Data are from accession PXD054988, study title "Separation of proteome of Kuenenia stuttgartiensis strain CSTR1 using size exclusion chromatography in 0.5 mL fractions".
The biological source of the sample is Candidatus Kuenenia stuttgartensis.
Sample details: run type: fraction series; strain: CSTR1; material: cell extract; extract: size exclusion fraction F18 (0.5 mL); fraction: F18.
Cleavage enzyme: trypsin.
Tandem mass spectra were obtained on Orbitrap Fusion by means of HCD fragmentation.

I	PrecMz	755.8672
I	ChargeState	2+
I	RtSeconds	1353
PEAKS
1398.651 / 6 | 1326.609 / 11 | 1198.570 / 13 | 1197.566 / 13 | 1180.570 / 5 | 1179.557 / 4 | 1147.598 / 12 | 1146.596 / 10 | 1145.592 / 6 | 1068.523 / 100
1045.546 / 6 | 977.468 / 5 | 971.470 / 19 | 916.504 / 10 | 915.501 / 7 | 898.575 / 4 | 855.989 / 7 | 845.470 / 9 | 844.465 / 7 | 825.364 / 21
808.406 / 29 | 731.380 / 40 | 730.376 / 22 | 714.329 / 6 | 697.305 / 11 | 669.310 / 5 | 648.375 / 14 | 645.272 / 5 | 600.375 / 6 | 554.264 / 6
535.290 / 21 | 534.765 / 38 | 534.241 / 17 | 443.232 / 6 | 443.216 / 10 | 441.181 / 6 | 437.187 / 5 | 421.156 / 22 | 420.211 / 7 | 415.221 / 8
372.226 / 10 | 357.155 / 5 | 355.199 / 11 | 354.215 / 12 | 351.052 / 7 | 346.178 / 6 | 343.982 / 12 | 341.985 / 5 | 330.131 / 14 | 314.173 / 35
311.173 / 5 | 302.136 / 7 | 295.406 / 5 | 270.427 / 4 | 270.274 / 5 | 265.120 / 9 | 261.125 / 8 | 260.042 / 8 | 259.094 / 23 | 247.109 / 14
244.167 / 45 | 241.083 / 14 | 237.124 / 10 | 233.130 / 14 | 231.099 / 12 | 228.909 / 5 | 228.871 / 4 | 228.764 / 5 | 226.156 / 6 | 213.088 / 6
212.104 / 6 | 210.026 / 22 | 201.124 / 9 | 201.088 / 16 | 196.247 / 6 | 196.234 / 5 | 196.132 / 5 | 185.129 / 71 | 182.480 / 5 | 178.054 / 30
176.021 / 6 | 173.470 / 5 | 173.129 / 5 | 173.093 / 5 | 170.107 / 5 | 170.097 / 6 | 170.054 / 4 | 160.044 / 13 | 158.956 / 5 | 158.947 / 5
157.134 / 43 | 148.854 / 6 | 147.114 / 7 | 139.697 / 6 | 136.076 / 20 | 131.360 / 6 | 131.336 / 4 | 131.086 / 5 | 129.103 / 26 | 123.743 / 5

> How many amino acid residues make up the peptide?
12 residues.

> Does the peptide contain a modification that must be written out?
Yes. To report: carbamidomethylation on C7.

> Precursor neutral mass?
In daltons, 1509.720, from (m/z − 1.00728) × 2.

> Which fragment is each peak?
147.11  y1
244.17  y2
372.23  y3
535.29  y4
648.38  y5
808.41  y6
971.47  y7
1068.52  y8
534.77  y8(2+)
1197.57  y9
1326.61  y10
185.13  b2
314.17  b3
443.22  b4
129.10  y1-18
226.16  y2-18
354.22  y3-18
355.20  y3-17
1179.56  y9-18
157.13  a2
415.22  a4
173.09  AE-28 internal
201.09  AE internal
231.10  EE-28 internal
233.13  PY-28 internal
241.08  EE-18 internal
259.09  EE internal
261.13  PY internal
330.13  AEE internal
421.16  PYC[+57.0215] internal
437.19  YC[+57.0215]I internal
534.24  PYC[+57.0215]I internal
697.31  PYC[+57.0215]IY internal
825.36  PYC[+57.0215]IYQ internal
136.08  Imm-Y
1180.57  y9-18+i
1198.57  y9+i

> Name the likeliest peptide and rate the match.
LAEEPYC[+57.0215]IYQPK
Confidence: secure, 99%

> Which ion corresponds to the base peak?
The ion y8 gives the peak at m/z 1068.523; it corresponds to the last 8 residues (PYCIYQPK), charge 1+.

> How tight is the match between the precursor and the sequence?
Error +1.6 ppm vs. calculated m/z 755.8660.